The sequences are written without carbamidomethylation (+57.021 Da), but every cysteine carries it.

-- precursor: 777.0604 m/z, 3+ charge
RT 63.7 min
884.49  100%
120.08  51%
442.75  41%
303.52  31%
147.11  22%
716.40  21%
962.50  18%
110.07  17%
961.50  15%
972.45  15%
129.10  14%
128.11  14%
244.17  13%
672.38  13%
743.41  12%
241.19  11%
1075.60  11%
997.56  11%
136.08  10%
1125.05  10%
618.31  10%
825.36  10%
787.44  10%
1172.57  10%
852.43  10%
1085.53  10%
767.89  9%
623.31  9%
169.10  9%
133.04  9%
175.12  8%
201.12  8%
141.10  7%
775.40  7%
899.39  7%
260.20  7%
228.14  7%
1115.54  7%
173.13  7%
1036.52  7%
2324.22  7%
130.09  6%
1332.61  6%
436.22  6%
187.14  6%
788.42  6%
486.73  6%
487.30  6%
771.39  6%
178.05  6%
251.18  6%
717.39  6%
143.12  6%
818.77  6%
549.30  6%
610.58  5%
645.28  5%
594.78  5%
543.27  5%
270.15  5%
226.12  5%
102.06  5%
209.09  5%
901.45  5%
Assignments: 147.11 (y1) | 244.17 (y2) | 716.40 (y8) | 787.44 (y9) | 884.49 (y10) | 442.75 (y10++) | 997.56 (y11) | 788.42 (y16++) | 825.36 (b7) | 972.45 (b8) | 486.73 (b8++) | 1085.53 (b9) | 543.27 (b9++) | 1172.57 (b10) | 1332.61 (b11) | 129.10 (y1-H2O) | 130.09 (y1-NH3) | 226.12 (b2-H2O) | 771.39 (precursor-NH3+++) | 141.10 (int(PA-CO)) | 169.10 (int(PA)) | 173.13 (int(LS-CO)) | 201.12 (int(LS)) | 120.08 (Imm-F) | 133.04 (Imm-C(cam))
Sequence: DKTFFDAFLSCLPAGTVSGAPK
Confidence: 0.99
Monoisotopic mass: 2328.1460 Da
Precursor error: +5.7 ppm
Bond coverage: 11 of 21
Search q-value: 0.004
Precursor neutral mass: 2328.159 Da
Specificity: one end was not made by the enzyme

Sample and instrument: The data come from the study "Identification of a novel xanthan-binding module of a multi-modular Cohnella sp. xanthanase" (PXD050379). Species sampled: Cohnella sp. Conditions of this sample: strain: 56 VKM B-36720; genome: JAZDQE000000000; material: culture supernatant (secretome); extract: in-gel tryptic digest. The peptides come from proteins digested with trypsin. Fragmentation: HCD; instrument: Q Exactive HF.